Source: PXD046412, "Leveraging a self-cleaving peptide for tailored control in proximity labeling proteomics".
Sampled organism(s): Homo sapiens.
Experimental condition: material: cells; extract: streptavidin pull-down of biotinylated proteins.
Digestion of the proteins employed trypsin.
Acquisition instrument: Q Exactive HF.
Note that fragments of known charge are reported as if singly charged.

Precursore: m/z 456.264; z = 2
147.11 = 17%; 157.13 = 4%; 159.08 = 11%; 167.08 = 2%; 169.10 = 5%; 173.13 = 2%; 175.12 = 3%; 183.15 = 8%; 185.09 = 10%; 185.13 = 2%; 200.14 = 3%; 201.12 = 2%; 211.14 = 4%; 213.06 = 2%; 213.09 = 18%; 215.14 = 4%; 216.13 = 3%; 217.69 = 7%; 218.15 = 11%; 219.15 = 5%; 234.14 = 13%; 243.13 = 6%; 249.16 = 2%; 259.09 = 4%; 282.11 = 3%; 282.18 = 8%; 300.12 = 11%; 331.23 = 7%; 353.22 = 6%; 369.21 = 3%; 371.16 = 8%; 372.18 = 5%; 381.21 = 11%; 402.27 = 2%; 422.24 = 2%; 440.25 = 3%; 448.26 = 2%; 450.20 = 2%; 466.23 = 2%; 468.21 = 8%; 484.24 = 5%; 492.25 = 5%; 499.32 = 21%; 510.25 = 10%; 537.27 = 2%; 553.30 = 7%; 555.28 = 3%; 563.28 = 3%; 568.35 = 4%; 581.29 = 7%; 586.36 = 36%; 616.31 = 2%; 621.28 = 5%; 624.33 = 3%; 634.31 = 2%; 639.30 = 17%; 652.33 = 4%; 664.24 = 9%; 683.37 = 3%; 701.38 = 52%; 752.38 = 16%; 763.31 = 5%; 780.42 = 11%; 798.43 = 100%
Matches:
1) LPDSPALAK (99%)
Modified residues: none | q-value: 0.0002 | Organism: Homo sapiens | Residues whose order the peaks leave open: none
Peak assignments: {"y1": 147.11, "internal-AL-CO": 157.13, "internal-SP-H2O": 167.08, "internal-PA": 169.10, "a2": 183.15, "internal-SP": 185.09, "internal-AL": 185.13, "y2-H2O": 200.14, "y2-NH3": 201.12, "b2": 211.14, "internal-PD": 213.09, "y2": 218.15, "internal-PDS-H2O": 282.11, "internal-PAL": 282.18, "internal-PDS": 300.12, "y3": 331.23, "internal-PALA": 353.22, "internal-SPAL": 369.21, "internal-DSPA": 371.16, "y4": 402.27, "internal-PDSPA": 468.21, "b5-H2O": 492.25, "y5": 499.32, "b5": 510.25, "a6": 553.30, "b6-H2O": 563.28, "y6-H2O": 568.35, "b6": 581.29, "y6": 586.36, "y7-H2O": 683.37, "y7": 701.38, "y8-H2O": 780.42, "y8": 798.43}